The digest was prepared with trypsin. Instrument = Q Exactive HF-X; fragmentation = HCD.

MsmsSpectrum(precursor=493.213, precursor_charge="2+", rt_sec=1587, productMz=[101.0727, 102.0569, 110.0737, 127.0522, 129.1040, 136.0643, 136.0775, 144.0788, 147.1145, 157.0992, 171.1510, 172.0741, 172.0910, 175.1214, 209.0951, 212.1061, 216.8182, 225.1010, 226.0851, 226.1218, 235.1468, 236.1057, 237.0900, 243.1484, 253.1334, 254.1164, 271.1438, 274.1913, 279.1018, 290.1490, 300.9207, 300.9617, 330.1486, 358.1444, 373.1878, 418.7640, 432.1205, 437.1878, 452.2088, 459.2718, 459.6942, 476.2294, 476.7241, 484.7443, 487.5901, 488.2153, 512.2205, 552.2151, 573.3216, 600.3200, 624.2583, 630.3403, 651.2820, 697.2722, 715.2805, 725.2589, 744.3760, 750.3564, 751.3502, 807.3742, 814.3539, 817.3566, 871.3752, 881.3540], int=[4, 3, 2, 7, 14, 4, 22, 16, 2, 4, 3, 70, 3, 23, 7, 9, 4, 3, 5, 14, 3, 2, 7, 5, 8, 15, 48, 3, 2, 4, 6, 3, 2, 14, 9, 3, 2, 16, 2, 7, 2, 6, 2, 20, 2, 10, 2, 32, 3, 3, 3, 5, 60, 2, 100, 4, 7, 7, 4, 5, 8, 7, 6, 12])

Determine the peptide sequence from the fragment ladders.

Precursor m/z = 493.213, charge = 2+, neutral mass = 984.411 Da.

y fragments, read from the C-terminus, starting with one water and one proton (19.018):
y1 175.1214: +156.1036 = R
y2 290.1490: +115.0276 = D
y3 437.1878: +147.0388 = M(+15.99)
y4 552.2151: +115.0273 = D
y5 715.2805: +163.0654 = Y
y6 814.3539: +99.0734 = V
y7 871.3752: +57.0213 = G
Difference between MH+ and the last y ion: 114.04 = N

b ions, from the N-terminus, starting at a proton (1.007):
b2 172.0741: +171.0668 = possibly G + N
b3 271.1438: +99.0697 = V

Record: peptide NGVYDM[Oxidation]DR, matched; mass 984.397 Da, calculated.

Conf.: near certain, 99%
Peaks accounted for:
mz,ion
715.2805,y5
172.0741,b2
651.2820,y5-CH4SO
271.1438,b3
552.2151,y4
175.1214,y1
136.0775,immonium Y
144.0788,a2
437.1878,y3
254.1164,b3-NH3
129.1040,internal GV-CO
358.1444,y5^2
488.2153,y4-CH4SO
373.1878,y3-CH4SO
814.3539,y6
253.1334,b3-H2O
750.3564,y6-CH4SO
871.3752,y7
243.1484,a3
807.3742,y7-CH4SO
290.1490,y2
157.0992,internal GV
697.2722,y5-H2O
279.1018,internal YD